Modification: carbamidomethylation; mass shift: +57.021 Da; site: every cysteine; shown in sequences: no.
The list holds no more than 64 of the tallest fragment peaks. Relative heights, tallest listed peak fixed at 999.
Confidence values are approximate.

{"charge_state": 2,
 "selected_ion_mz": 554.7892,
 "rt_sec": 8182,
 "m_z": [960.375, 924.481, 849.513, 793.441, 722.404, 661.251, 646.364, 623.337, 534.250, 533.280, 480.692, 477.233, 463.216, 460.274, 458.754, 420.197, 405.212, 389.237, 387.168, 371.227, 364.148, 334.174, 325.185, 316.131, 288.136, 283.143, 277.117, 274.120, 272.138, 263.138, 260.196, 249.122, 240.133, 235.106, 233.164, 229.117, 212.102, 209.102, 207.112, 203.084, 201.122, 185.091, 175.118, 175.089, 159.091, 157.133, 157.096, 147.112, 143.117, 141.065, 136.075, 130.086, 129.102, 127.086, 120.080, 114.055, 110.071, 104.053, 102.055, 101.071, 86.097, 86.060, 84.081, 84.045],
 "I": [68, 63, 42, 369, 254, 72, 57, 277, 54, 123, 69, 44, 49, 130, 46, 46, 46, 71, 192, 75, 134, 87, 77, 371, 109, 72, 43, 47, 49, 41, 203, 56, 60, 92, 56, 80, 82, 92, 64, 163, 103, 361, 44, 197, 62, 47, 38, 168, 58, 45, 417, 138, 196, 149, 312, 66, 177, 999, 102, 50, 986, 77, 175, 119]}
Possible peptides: {"(+42.01)-AAMAVYAELK": "very strong"}
PTMs: acetylation on the N-terminus
Calculated monoisotopic mass: 1107.5634 Da
Precursor mass error: +0.4 ppm
Share of listed intensity explained: 75%
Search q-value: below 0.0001
From protein: Uncharacterized protein (A0A671W178)
Protein positions: 2-11
Precursor neutral mass: 1107.564 Da
Fragment annotation: y1 (147.112) | y2 (260.196) | y3 (389.237) | y4 (460.274) | y5 (623.337) | y6 (722.404) | y7 (793.441) | y8 (924.481) | b1 (114.055) | b2 (185.091) | b3 (316.131) | b4 (387.168) | y1-18 (129.102) | y1-17 (130.086) | y3-18 (371.227) | a1 (86.060) | a2 (157.096) | a3 (288.136) | int AM-28 (175.089) | int AM (203.084) | int YA-28 (207.112) | int YA (235.106) | int VY (263.138) | int AMA (274.120) | int AVY (334.174) | int YAE (364.148) | int AVYA (405.212) | int VYAE (463.216) | int YAEL (477.233) | imm E-18 (84.045) | imm K-17 (84.081) | imm L/I (86.097) | imm E (102.055) | imm M (104.053) | imm Y (136.075)

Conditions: The sample originates from Sparus aurata. Recorded for this sample: material: skin mucus; treatment: hypoxia. For digestion, trypsin was used. Tandem mass spectra were obtained on Q Exactive.